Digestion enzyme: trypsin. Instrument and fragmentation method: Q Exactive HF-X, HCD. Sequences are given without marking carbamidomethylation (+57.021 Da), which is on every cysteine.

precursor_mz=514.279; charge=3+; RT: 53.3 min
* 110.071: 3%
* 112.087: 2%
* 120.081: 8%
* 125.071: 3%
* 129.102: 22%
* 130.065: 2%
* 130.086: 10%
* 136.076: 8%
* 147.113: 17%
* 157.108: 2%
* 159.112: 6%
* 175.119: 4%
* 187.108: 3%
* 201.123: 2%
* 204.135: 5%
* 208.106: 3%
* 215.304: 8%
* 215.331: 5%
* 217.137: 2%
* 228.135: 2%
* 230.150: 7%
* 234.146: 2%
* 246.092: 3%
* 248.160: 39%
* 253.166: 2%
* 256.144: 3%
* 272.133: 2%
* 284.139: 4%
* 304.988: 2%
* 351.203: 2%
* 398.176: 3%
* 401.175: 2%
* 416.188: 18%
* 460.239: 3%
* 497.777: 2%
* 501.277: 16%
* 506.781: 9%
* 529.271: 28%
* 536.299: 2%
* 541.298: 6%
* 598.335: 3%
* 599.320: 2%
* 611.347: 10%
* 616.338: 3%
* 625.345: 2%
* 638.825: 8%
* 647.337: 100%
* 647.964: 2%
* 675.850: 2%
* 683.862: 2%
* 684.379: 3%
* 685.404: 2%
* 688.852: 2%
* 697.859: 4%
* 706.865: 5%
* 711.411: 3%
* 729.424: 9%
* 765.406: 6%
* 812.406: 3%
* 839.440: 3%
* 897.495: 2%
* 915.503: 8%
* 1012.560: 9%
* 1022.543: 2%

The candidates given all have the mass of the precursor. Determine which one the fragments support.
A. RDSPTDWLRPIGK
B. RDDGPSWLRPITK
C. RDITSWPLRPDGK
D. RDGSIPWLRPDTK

Candidate D.

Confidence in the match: confident, 99%
Peak annotations: b11 2+ (647.337), y2 (248.160), b5 (529.271), y1-H2O (129.102), b4 (416.188), y1 (147.113), a5 (501.277), y1-NH3 (130.086), y8 (1012.560), y6 (729.424), y8 2+ (506.781), b11-NH3 2+ (638.825), y7 (915.503), y2-H2O (230.150), b9 2+ (541.298), internal-PWLRPD (765.406), b12 2+ (697.859), internal-PW (284.139), b7 (812.406), y6-H2O (711.411), y4 (460.239), internal-PW-CO (256.144), y5-H2O (598.335), y5 (616.338), b4-H2O (398.176), b12-H2O 2+ (688.852), b2 (272.133), imm R-NH3 (112.087), y8-H2O 2+ (497.777), y12-H2O 2+ (683.862), internal-SI (201.123), y7-H2O (897.495)